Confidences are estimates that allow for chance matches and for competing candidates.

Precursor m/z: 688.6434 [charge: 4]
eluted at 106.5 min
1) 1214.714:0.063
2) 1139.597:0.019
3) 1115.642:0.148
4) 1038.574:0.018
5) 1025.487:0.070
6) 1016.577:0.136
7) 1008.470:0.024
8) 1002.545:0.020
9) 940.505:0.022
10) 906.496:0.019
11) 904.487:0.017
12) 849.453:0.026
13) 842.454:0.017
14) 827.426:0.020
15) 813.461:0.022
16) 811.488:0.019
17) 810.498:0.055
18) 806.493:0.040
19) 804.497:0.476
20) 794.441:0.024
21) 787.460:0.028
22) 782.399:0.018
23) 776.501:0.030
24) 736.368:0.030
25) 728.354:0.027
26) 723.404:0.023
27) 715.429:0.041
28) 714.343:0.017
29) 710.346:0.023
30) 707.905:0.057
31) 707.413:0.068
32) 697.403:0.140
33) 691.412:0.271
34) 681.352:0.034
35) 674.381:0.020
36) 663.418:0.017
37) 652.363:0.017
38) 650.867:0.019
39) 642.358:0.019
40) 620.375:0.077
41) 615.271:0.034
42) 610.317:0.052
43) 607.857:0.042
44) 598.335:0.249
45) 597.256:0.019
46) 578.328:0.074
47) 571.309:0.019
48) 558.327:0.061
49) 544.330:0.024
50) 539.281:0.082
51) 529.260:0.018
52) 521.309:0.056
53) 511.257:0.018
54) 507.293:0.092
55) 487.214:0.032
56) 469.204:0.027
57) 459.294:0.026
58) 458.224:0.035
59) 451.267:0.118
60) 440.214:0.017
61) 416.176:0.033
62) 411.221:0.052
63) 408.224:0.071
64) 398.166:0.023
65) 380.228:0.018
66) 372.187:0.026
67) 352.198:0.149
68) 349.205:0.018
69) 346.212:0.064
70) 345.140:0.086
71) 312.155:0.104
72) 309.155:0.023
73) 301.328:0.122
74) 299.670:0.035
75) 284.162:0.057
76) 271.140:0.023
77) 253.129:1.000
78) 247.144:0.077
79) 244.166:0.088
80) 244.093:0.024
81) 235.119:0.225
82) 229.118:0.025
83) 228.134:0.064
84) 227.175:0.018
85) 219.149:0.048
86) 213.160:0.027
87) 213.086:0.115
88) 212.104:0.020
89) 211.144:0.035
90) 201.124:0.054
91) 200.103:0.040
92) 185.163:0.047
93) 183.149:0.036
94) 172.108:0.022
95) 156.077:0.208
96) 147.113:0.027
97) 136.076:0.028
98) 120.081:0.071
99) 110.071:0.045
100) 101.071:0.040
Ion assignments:
immonium Q	101.071
immonium H	110.071
immonium F	120.081
y1	156.077
int(QA-CO)	172.108
a2	183.149
int(LV-CO)	185.163
int(QA)	200.103
int(DI-CO)	201.124
b2	211.144
int(PN)	212.104
int(PD)	213.086
int(LV)	213.160
int(VF-CO)	219.149
int(IL)	227.175
int(VQ)	228.134
int(DI)	229.118
y2-H2O	235.119
int(GAD)	244.093
int(VF)	247.144
y2	253.129
int(QAA)	271.140
y5++	299.670
int(PPN)	309.155
int(PDV)	312.155
int(TGAD)	345.140
int(VFV)	346.212
y6++	349.205
y3	352.198
int(QAAT)	372.187
int(PPNV)	408.224
int(PDVV)	411.221
y4	451.267
int(LVFV)	459.294
int(PPNVV)	507.293
b5	521.309
int(PDVVQ)	539.281
int(PPNVVA)	578.328
y5	598.335
int(PDVVQA)	610.317
b6	620.375
a7	663.418
b7-NH3	674.381
b7	691.412
y6	697.403
a8	776.501
b8	804.497
b10	1016.577
b11	1115.642
b12	1214.714
Proposed peptide: LPPNVVAIPDVVQAATGADILVFVVPH
Estimated confidence: firm
Mods: none | Chemical formula: C129H207N31O35 | Theoretical neutral mass: 2750.5371 Da | Mass error: +2.7 ppm | Matched intensity: 76% | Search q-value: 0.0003 | Protein: Glycerol-3-phosphate dehydrogenase [NAD(+)], cytoplasmic (Gpd1, P13707) | Location: 69-95 | Observed mass: 2750.544 Da | Termini: one end was not made by the enzyme | Residues whose order the peaks leave open: L1-P2, P3-V5, P9-D10, Q13-L21

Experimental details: Biological source: Mus musculus. Protein digestion was performed with trypsin. The fragmentation method was HCD, and the measurements were made on Q Exactive HF.